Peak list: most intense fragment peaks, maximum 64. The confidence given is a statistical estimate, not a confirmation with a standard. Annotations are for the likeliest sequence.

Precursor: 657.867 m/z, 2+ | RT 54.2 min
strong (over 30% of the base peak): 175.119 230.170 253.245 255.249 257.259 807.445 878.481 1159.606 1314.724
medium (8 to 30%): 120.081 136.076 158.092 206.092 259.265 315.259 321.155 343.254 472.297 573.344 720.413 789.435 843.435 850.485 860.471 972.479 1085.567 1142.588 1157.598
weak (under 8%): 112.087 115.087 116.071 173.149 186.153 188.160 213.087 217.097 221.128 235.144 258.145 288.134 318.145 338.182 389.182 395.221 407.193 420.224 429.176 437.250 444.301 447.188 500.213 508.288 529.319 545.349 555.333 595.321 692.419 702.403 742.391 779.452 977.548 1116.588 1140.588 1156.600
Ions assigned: y1 (175.119) | y2 (338.182) | y3 (437.250) | y4 (508.288) | y5 (595.321) | y6 (742.391) | y7 (843.435) | y8 (972.479) | b1 (343.254) | b2 (472.297) | b3 (573.344) | b4 (720.413) | b5 (807.445) | b6 (878.481) | b7 (977.548) | y1-17 (158.092) | y2-17 (321.155) | y3-17 (420.224) | b3-18 (555.333) | b4-18 (702.403) | b5-18 (789.435) | b6-18 (860.471) | a1 (315.259) | a2 (444.301) | a3 (545.349) | a4 (692.419) | a5 (779.452) | a6 (850.485) | prec (1314.724) | int SAV (258.145) | int TFSA (407.193) | imm(R-17) (112.087) | imm(F) (120.081) | imm(Y) (136.076) | whole tag (230.170)
Putative IDs: {"(tmt)-LETFSAVYR": "very strong, 99%"}
Modified residues: a TMT 6/10/11-plex tag on the N-terminus | Calculated monoisotopic mass: 1313.7182 Da | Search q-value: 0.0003 | Order not shown by the fragments: none

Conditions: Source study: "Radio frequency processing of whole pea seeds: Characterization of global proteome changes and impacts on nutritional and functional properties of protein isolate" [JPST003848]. The sample comes from Lathyrus oleraceus subsp. oleraceus. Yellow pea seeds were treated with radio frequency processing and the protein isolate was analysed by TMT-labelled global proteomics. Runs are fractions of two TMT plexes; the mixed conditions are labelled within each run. The sample: material: seed protein isolate. Protease for the digest: trypsin. Mass spectrometer used: Q Exactive.